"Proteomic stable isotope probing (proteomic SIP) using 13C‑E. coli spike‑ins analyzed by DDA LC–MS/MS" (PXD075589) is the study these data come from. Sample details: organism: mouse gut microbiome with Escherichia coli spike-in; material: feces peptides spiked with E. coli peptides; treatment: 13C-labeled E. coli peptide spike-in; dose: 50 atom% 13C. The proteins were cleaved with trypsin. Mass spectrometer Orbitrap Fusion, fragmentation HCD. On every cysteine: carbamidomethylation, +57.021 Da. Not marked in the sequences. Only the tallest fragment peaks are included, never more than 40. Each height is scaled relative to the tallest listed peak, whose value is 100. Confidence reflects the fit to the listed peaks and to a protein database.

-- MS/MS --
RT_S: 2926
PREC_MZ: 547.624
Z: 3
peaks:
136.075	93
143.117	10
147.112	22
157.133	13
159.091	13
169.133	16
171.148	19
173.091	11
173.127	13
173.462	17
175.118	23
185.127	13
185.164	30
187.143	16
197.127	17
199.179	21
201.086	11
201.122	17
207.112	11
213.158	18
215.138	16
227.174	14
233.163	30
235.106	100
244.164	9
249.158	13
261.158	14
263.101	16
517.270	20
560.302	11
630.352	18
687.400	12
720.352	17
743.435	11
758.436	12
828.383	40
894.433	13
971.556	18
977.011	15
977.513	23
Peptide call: KLDEAYYALQEVAK (0.90)
Calculated monoisotopic mass: 1639.8457 Da
Share of listed intensity explained: 21%
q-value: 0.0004
Measured neutral mass: 1639.850 Da
Residues the ladder does not order: K1-Y6, L9-A13
Identified fragments: immonium Y = 136.075, y1 = 147.112, y2-17 = 201.122, y6 = 687.400, b6 = 720.352, y7 = 758.436